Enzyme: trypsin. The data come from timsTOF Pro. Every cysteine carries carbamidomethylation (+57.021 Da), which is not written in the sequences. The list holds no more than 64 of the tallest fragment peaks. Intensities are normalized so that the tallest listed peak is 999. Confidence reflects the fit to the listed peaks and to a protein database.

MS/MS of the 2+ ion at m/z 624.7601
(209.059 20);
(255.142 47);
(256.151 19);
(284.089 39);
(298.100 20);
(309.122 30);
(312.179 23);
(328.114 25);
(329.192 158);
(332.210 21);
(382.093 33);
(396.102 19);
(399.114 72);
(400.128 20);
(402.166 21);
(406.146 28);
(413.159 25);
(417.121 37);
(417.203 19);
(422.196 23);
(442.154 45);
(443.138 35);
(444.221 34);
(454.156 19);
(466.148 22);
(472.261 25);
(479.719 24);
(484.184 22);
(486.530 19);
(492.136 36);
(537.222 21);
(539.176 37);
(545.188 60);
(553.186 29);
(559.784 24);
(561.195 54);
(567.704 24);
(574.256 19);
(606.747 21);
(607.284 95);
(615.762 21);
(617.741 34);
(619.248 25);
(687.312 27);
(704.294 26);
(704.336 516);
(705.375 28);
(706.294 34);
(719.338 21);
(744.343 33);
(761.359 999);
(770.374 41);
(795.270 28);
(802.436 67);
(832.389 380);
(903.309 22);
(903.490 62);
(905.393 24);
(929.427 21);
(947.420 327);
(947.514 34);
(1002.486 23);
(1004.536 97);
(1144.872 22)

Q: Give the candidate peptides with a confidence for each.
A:
  DGEDAGPYDGPR, secure

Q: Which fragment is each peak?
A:
y2-NH3 255.142
b3-H2O 284.089
y3 329.192
b4-H2O 399.114
b4 417.121
y4 444.221
b6 545.188
y5 607.284
precursor-H2O++ 615.762
y6-NH3 687.312
y6 704.336
y7 761.359
y8 832.389
y9 947.420

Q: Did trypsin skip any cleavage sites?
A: No missed cleavages.